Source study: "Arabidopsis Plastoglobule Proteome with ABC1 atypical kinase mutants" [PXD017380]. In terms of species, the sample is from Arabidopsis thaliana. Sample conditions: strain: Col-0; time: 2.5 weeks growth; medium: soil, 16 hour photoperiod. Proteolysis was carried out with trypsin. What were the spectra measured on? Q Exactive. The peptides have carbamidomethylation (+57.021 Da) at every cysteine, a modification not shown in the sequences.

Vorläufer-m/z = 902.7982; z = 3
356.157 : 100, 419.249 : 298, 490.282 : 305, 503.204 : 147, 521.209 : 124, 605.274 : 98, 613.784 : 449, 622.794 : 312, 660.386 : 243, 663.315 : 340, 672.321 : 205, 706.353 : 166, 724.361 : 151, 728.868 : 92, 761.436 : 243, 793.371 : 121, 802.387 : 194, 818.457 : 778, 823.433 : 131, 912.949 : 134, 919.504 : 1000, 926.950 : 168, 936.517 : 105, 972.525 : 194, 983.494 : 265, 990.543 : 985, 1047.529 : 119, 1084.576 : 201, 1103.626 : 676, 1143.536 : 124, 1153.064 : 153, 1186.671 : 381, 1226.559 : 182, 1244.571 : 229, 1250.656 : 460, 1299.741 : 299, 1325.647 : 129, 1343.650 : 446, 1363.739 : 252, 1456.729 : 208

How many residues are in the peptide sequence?
Its length is 25 residues.

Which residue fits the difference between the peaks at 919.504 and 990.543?
A difference of 71.039 is observed; it matches alanine (A), residue mass 71.037.

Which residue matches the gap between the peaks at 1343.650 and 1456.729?
The difference is 113.079, which corresponds to leucine or isoleucine (L/I), residue mass 113.084.

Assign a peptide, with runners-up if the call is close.
EMLM(+15.99)PKDPNATVIM(+15.99)LATGTGIAPFR (strong, 90%); else EM(+15.99)LMPKDPNATVIM(+15.99)LATGTGIAPFR (very weak, 5%)
Too few site-determining ions to place the modification firmly.

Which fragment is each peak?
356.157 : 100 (unassigned), 419.249 : 298 (y3), 490.282 : 305 (y4), 503.204 : 147 (b4-H2O), 521.209 : 124 (b4), 605.274 : 98 (unassigned), 613.784 : 449 (b11-H2O++), 622.794 : 312 (b11++), 660.386 : 243 (y6), 663.315 : 340 (b12-H2O++), 672.321 : 205 (b12++), 706.353 : 166 (unassigned), 724.361 : 151 (unassigned), 728.868 : 92 (b13++), 761.436 : 243 (y7), 793.371 : 121 (b14-H2O++), 802.387 : 194 (b14++), 818.457 : 778 (y8), 823.433 : 131 (unassigned), 912.949 : 134 (unassigned), 919.504 : 1000 (y9), 926.950 : 168 (unassigned), 936.517 : 105 (unassigned), 972.525 : 194 (y10-H2O), 983.494 : 265 (unassigned), 990.543 : 985 (y10), 1047.529 : 119 (unassigned), 1084.576 : 201 (y21-H2O++), 1103.626 : 676 (y11), 1143.536 : 124 (b10), 1153.064 : 153 (unassigned), 1186.671 : 381 (y12-CH4SO), 1226.559 : 182 (b11-H2O), 1244.571 : 229 (b11), 1250.656 : 460 (y12), 1299.741 : 299 (y13-CH4SO), 1325.647 : 129 (b12-H2O), 1343.650 : 446 (b12), 1363.739 : 252 (y13), 1456.729 : 208 (b13)

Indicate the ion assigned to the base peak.
Peak m/z 919.504 -> y9: the last 9 residues (TGTGIAPFR), charge 1+.

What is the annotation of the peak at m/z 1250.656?
The ion observed at m/z 1250.656 is y12. It represents the last 12 residues (MLATGTGIAPFR), charge 1+.